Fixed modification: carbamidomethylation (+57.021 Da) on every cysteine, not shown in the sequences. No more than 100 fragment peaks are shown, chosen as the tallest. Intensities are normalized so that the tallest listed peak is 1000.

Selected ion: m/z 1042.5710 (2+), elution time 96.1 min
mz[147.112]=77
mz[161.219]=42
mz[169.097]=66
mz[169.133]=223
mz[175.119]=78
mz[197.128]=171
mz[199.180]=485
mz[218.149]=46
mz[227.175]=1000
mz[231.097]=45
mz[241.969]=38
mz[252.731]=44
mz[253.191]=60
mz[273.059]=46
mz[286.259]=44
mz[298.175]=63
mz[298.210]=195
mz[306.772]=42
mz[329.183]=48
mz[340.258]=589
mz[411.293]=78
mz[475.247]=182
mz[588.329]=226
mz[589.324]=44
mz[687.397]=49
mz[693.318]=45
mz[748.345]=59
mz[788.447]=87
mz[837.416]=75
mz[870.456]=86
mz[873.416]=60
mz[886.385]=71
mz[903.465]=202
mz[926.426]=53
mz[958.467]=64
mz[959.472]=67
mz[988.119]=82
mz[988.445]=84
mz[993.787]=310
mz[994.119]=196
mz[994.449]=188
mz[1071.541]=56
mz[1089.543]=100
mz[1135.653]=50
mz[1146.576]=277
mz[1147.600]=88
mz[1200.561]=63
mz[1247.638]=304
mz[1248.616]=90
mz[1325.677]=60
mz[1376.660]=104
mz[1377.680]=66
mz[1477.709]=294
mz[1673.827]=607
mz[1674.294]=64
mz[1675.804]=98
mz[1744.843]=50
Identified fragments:
- y1 +K, 147.112
- y2 +A, 218.149
- y4 +QE, 475.247
- y5 +L, 588.329
- y6 +V, 687.397
- y7 +T, 788.447
- y8 +D, 903.465
- y9 +W, 1089.543
- y10 +G, 1146.576
- y11 +T, 1247.638
- y12 +E, 1376.660
- y13 +T, 1477.709
- y15 +PV, 1673.827
- y15²⁺, 837.416
- y16 +A, 1744.843
- b2 +IL, 227.175
- b3 +L, 340.258
- b4 +A, 411.293
- y3-H2O, 329.183
- y9-H2O, 1071.541
- a2, 199.180
- internal-AP, 169.097
- internal-PV-CO, 169.133
- internal-PV, 197.128
- internal-TE, 231.097
- internal-PVT, 298.175
- internal-LLA, 298.210
ID: ILLAPVTETGWDTVLQEAK
Assignment confidence: high
PTMs: none | Chemical formula: C95H154N22O30 | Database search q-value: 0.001 | Stretches of unproven order: P5-V6, Q16-E17

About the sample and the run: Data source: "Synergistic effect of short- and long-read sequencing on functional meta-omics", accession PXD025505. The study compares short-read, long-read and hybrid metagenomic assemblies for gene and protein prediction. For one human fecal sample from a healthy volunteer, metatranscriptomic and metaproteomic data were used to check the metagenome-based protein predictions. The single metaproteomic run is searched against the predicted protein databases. Sample details: organism: human gut metagenome; material: feces; clinical group: healthy; extract: protein fraction from sequential DNA/RNA/protein extraction, in-gel tryptic digest. Peptides were produced with trypsin as the protease. Run on Q Exactive HF.